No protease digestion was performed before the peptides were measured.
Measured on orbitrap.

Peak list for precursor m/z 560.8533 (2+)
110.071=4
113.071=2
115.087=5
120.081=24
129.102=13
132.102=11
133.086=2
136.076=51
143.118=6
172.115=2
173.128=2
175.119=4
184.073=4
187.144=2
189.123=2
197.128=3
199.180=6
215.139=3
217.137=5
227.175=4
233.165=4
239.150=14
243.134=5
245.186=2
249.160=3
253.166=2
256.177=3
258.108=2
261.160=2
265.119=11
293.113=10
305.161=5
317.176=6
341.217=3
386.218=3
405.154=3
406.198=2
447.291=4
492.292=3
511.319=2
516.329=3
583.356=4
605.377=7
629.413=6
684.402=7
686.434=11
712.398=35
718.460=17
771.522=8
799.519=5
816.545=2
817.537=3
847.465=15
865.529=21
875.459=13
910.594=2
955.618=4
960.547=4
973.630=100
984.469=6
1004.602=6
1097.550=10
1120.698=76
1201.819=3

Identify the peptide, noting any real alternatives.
{"VRFLLGLRF": "99%"}

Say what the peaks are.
[(492.292, "y4+"), (605.377, "y5+"), (718.460, "y6+"), (865.529, "y7+"), (511.319, "y8++"), (256.177, "b2+"), (516.329, "b4+"), (629.413, "b5+"), (686.434, "b6+"), (799.519, "b7+"), (955.618, "b8+"), (305.161, "y2-NH3+"), (1004.602, "y8-NH3+"), (239.150, "b2-NH3+"), (386.218, "b3-NH3+"), (771.522, "a7+"), (1120.698, "parent+"), (120.081, "immonium F")]

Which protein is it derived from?
Signal transducer and activator of transcription 6 (STAT6, P42226), residues 293 to 301.

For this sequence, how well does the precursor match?
Since the calculated m/z is 560.8531, the error works out to +0.3 ppm.

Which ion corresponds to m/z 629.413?
The ion observed at m/z 629.413 is b5+. It represents the first 5 residues (VRFLL), charge 1+.